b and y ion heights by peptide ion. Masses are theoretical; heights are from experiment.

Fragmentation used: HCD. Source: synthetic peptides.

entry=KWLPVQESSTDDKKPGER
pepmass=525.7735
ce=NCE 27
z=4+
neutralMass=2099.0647
m/z  Intensität  Zuordnung
175.119  0.122  y1
229.622  0.024  y4++
263.163  0.073  b4++
312.697  0.049  b5++
349.181  0.024  y9+++
357.716  0.073  y6++
376.726  0.098  b6++
378.191  0.024  y10+++
407.202  0.049  y11+++
415.230  0.049  y7++
428.266  0.537  b3
458.236  0.244  y4
472.743  0.073  y8++
492.902  0.146  y13+++
523.267  0.195  y9++
558.276  0.219  y15+++
566.783  0.293  y10++
586.331  0.049  y5
595.971  0.024  y16+++
610.299  0.780  y11++
624.387  0.585  b5
657.997  0.049  y17+++
674.821  1.000  y12++
738.850  0.366  y13++
752.445  0.122  b6
836.910  0.049  y15++
881.488  0.049  b7

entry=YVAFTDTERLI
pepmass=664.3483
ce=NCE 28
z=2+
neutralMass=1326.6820
m/z  Intensität  Zuordnung
245.186  0.010  y2
263.139  0.480  b2
334.176  0.240  b3
401.287  0.030  y3
481.245  0.020  b4
497.764  0.020  y8++
530.330  0.030  y4
542.259  0.010  b9++
631.377  0.110  y5
746.404  0.180  y6
847.452  0.450  y7
994.520  0.390  y8
1065.557  1.000  y9
1083.510  0.010  b9
1164.626  0.050  y10

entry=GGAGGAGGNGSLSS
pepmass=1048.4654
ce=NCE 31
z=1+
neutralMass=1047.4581
m/z  Intensität  Zuordnung
193.082  0.250  y2
243.109  0.375  b4
300.130  0.667  b5
306.166  0.208  y3
371.167  1.000  b6
428.189  0.438  b7
450.219  0.146  y5
485.210  0.771  b8
599.253  0.917  b9
656.275  0.708  b10
678.305  0.812  y8
743.307  0.521  b11
749.342  0.271  y9
806.364  0.292  y10
856.391  0.521  b12
863.385  0.792  y11
943.423  0.375  b13

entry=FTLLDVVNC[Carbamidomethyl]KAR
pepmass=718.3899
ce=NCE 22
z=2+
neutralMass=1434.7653
m/z  Intensität  Zuordnung
175.119  0.130  y1
246.156  0.140  y2
249.123  0.210  b2
362.207  0.340  b3
374.251  0.060  y3
423.734  0.030  y7++
475.292  0.200  b4
481.248  0.070  y8++
534.282  0.100  y4
537.790  0.350  y9++
590.318  0.340  b5
594.332  1.000  y10++
644.856  0.280  y11++
648.325  0.440  y5
689.387  0.220  b6
747.393  0.690  y6
788.455  0.100  b7
846.461  0.480  y7
961.488  0.960  y8
1074.572  0.410  y9
1187.656  0.140  y10
1190.624  0.040  b10
1261.661  0.080  b11

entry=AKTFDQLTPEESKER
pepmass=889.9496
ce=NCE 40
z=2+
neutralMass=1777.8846
m/z  Intensität  Zuordnung
175.119  0.440  y1
200.139  0.450  b2
301.187  0.200  b3
304.162  0.090  y2
432.257  0.080  y3
437.717  0.040  y7++
448.255  0.040  b4
519.289  0.380  y4
563.282  0.070  b5
648.331  0.280  y5
674.325  0.020  b12++
691.341  0.010  b6
777.374  0.050  y6
874.427  1.000  y7
975.474  0.440  y8
1088.558  0.310  y9
1216.617  0.250  y10
1331.644  0.190  y11
1478.712  0.120  y12
1579.760  0.100  y13

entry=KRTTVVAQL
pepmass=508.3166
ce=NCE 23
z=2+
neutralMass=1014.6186
m/z  Intensität  Zuordnung
132.102  0.050  y1
260.160  0.200  y2
331.198  0.130  y3
343.221  0.040  b6++
378.740  0.090  b7++
430.266  0.040  y4
442.769  1.000  b8++
586.367  0.130  b5
685.436  0.380  b6
756.473  0.480  b7
884.531  0.120  b8
887.531  0.020  y8

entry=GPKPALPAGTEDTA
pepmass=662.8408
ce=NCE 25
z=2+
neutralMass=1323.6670
m/z  Intensität  Zuordnung
155.081  0.060  b2
191.103  0.200  y2
283.176  0.230  b3
306.130  0.060  y3
435.172  0.030  y4
445.758  0.050  b10++
451.266  0.080  b5
510.280  0.050  b11++
536.220  0.030  y5
564.350  1.000  b6
567.793  0.240  b12++
593.241  0.060  y6
618.317  0.540  b13++
634.330  0.010  y13++
661.403  0.030  b7
664.278  0.030  y7
732.440  0.150  b8
761.331  0.690  y8
789.462  0.060  b9
874.415  0.060  y9
890.509  0.100  b10
1019.552  0.140  b11
1042.505  0.140  y11
1134.579  0.160  b12
1170.600  0.010  y12

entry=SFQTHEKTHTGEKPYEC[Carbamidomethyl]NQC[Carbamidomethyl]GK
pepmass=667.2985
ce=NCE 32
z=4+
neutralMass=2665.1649
m/z  Intensität  Zuordnung
147.113  0.179  y1
204.134  0.256  y2
235.108  0.410  b2
364.165  0.359  y3
548.762  0.205  b9++
569.912  0.154  y14+++
578.232  0.667  y9++
634.299  0.154  b16+++
642.279  0.308  y10++
689.307  0.231  y17+++
730.315  0.179  b6
734.993  0.564  y18+++
735.311  1.000  y12++
756.365  0.179  b13++
766.297  0.436  y6
768.343  0.128  b19+++
768.676  0.590  y19+++
785.835  0.718  y13++
811.362  0.256  y20+++
854.364  0.154  y14++
895.340  0.308  y7
904.888  0.256  y15++
968.936  0.231  y16++
1058.403  0.282  y8
1155.456  0.846  y9

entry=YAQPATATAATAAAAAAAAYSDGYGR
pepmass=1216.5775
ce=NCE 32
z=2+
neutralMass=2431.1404
m/z  Intensität  Zuordnung
175.119  0.110  y1
232.140  0.100  y2
235.108  0.190  b2
363.166  0.330  b3
395.204  0.030  y3
452.225  1.000  y4
460.219  0.080  b4
531.256  0.100  b5
567.252  0.080  y5
632.304  0.140  b6
654.284  0.260  y6
703.341  0.160  b7
779.368  0.040  y17++
804.389  0.080  b8
817.348  0.250  y7
875.426  0.060  b9
888.385  0.280  y8
946.463  0.050  b10
959.422  0.380  y9
1030.459  0.400  y10
1035.498  0.070  y23++
1047.510  0.030  b11
1101.496  0.460  y11
1118.548  0.030  b12
1172.533  0.620  y12
1189.585  0.030  b13
1243.570  0.550  y13
1314.607  0.670  y14
1385.644  0.510  y15
1486.692  0.640  y16
1557.729  0.570  y17
1628.766  0.360  y18
1729.814  0.360  y19
1800.851  0.170  y20
1901.899  0.140  y21
1972.936  0.030  y22

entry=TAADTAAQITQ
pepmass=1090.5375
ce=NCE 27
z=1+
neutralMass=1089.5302
m/z  Intensität  Zuordnung
147.076  0.070  y1
173.092  0.060  b2
244.129  0.060  b3
248.124  0.290  y2
359.156  0.300  b4
361.208  0.080  y3
460.204  0.180  b5
489.267  0.280  y4
531.241  0.500  b6
560.304  0.150  y5
602.278  0.580  b7
631.341  0.040  y6
730.337  1.000  b8
732.389  0.050  y7
843.421  0.760  b9
847.416  0.020  y8
918.453  0.020  y9
944.468  0.150  b10

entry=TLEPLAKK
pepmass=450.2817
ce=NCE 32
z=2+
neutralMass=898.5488
m/z  Intensität  Zuordnung
147.113  0.080  y1
215.139  0.750  b2
275.208  0.160  y2
278.694  0.070  y5++
344.182  0.080  b3
346.245  0.160  y3
399.758  0.020  y7++
459.329  0.070  y4
556.382  1.000  y5
685.424  0.500  y6
798.508  0.060  y7

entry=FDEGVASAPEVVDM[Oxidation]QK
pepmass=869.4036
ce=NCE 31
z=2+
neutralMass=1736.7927
m/z  Intensität  Zuordnung
147.113  0.040  y1
263.103  0.460  b2
275.171  0.030  y2
392.145  0.120  b3
422.207  0.230  y3
449.167  0.270  b4
481.237  0.060  y8++
537.234  0.350  y4
548.235  0.090  b5
619.272  0.040  b6
636.302  0.240  y5
706.304  0.020  b7
735.371  0.120  y6
777.341  0.020  b8
864.413  0.040  y7
961.466  1.000  y8
1032.503  0.240  y9
1119.535  0.420  y10
1190.572  0.560  y11
1289.641  0.040  y12
1346.662  0.070  y13

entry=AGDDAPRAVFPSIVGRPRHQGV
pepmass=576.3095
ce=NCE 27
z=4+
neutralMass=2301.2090
m/z  Intensität  Zuordnung
129.066  0.090  b2
244.093  0.040  b3
359.120  0.030  b4
377.678  0.020  b8++
427.212  0.040  b9++
434.918  0.170  y12+++
483.941  0.020  y13+++
500.746  0.030  b10++
503.289  0.040  y9++
559.831  0.040  y10++
603.347  0.070  y11++
625.027  0.120  y17+++
648.706  0.130  y18+++
651.873  0.320  y12++
687.048  0.280  y19+++
725.407  0.610  y13++
744.398  1.000  y21+++
754.348  0.030  b8
853.416  0.060  b9
1000.485  0.050  b10

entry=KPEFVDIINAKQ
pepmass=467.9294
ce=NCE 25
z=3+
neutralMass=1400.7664
m/z  Intensität  Zuordnung
147.076  0.040  y1
226.155  0.020  b2
230.629  0.020  y4++
275.171  0.120  y2
287.171  0.120  y5++
343.713  0.020  y6++
346.208  0.130  y3
355.198  0.010  b3
358.684  0.050  b6++
401.227  0.020  y7++
415.226  0.030  b7++
460.251  0.880  y4
502.266  0.110  b4
573.336  0.380  y5
601.334  0.090  b5
686.420  0.050  y6
716.361  0.770  b6
801.446  0.080  y7
829.445  1.000  b7
942.529  0.050  b8
1127.609  0.010  b10